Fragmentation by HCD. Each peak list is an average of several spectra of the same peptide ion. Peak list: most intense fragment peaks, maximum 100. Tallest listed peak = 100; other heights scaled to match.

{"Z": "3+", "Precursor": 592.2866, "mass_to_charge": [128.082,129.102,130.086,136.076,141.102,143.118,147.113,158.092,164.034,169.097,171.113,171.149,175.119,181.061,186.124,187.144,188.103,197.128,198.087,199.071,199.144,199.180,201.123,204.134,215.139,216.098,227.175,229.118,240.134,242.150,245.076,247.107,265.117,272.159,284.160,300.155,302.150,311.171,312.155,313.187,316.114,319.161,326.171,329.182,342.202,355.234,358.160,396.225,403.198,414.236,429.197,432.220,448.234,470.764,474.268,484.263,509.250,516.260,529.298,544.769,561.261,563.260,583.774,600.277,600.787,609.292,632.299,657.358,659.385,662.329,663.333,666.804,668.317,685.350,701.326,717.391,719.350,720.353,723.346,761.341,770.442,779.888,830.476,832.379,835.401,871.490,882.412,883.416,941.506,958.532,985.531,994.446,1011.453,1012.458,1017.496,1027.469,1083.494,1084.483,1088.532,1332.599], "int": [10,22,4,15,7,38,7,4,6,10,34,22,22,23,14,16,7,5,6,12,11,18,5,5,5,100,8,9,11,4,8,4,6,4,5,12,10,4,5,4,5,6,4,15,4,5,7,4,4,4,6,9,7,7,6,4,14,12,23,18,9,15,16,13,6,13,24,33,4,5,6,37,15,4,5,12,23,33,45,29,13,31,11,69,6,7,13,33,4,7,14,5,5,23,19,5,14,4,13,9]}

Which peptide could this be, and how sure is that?
SQILDEAK(cm)AEAEQER (0.99)

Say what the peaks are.
175.119: y1, 432.220: y3, 561.261: y4, 632.299: y5, 761.341: y6, 832.379: y7, 216.098: b2, 329.182: b3, 158.092: y1-NH3, 835.401: y14-H2O++, 198.087: b2-H2O, 199.071: b2-NH3, 311.171: b3-H2O, 312.155: b3-NH3, 188.103: a2, 316.114: internal DEA, 342.202: internal ILD, 355.234: internal QIL, 358.160: internal LDE, 429.197: internal LDEA

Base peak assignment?
The ion b2 gives the peak at m/z 216.098; it corresponds to the first 2 residues (SQ), charge 1+.

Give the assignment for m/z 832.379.
The identity of the m/z 832.379 peak is y7: the last 7 residues (AEAEQER), charge 1+.

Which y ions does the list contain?
y1, y3, y4, y5, y6 and y7.

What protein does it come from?
ATP synthase subunit b (atpF, P0ABA0), residues 84 to 98.